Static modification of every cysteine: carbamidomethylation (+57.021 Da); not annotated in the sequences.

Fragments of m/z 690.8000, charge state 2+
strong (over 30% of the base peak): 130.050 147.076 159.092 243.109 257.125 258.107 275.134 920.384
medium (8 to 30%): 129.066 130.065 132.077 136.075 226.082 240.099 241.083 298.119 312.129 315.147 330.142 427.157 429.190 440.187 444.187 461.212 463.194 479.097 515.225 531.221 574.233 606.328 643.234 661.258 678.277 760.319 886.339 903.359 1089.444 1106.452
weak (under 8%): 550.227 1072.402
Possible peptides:
1. NQSQGYNQWQQ (confidence 99%)
Cleavages seen: 7 of 10
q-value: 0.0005
Protein: Heterogeneous nuclear ribonucleoprotein U (HNRNPU, Q00839)
Protein positions: 797-807
Neutral mass: 1379.585 Da
Specificity: one end was not made by the enzyme
Order not fixed by the main ion series: N1-Q2, Q4-G5, N7-Q8
Assigned peaks: 147.08 = y1, 275.13 = y2, 461.21 = y3, 243.11 = b2, 330.14 = b3, 515.23 = b5, 678.28 = b6, 920.38 = b8, 1106.45 = b9, 129.07 = y1-18, 130.05 = y1-17, 257.13 = y2-18, 258.11 = y2-17, 444.19 = y3-17, 226.08 = b2-17, 312.13 = b3-18, 440.19 = b4-18, 661.26 = b6-17, 903.36 = b8-17, 1089.44 = b9-17, 315.15 = int QW, 429.19 = int NQW, 463.19 = int QGYN, 136.08 = imm Y, 159.09 = imm W

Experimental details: The sample under study is from Homo sapiens. Sample details: strain: HEK293T; material: cell lysate immunoprecipitate; genotype: overexpression of tagged ZMYND8, ubiquitin and SPOP. Cleavage enzyme: trypsin. Acquisition instrument: LTQ Orbitrap Elite. Multiply charged fragments may be listed at their singly charged m/z, since the data were charge-deconvoluted.